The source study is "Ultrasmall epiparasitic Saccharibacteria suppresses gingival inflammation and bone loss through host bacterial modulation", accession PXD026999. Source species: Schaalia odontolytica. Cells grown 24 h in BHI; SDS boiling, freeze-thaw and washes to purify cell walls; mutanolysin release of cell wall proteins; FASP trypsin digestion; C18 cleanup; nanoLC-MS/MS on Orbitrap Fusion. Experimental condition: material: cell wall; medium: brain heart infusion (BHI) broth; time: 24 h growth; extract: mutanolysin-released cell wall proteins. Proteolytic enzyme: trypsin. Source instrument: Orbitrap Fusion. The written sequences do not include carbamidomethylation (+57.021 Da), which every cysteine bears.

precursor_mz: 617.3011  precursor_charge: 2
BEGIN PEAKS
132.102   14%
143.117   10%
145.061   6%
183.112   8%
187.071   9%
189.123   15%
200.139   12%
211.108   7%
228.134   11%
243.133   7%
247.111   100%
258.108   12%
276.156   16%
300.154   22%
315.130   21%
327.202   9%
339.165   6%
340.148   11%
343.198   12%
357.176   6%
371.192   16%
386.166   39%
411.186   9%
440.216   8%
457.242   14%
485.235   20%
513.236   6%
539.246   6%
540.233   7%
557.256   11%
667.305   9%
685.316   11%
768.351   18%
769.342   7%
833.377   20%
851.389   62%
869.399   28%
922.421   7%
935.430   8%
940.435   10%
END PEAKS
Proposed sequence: QVEAEQTTASGL (high)
Modified residues: none | Molecular formula: C50H84N14O22 | Calculated mass: 1232.5885 Da | Precursor error: -0.7 ppm | Share of listed intensity explained: 38% | Bond coverage: 7 of 11 | Taxon: Schaalia odontolytica | Termini: one end was not made by the enzyme | Order not fixed by the main ion series: Q1-V2, A4-E5, T7-A9
Fragment annotation: b8-H2O 869.399; internal VEA 300.154; b7-H2O 768.351; y3 276.156; y2 189.123; y1 132.102; a2 200.139; b5 557.256; b2 228.134; b3-NH3 340.148; b6 685.316; b9-H2O 940.435; b4-NH3 411.186; b6-H2O 667.305; b5-NH3 540.233; b2-NH3 211.108; b7-NH3 769.342; b5-H2O 539.246; b3-H2O 339.165; b3 357.176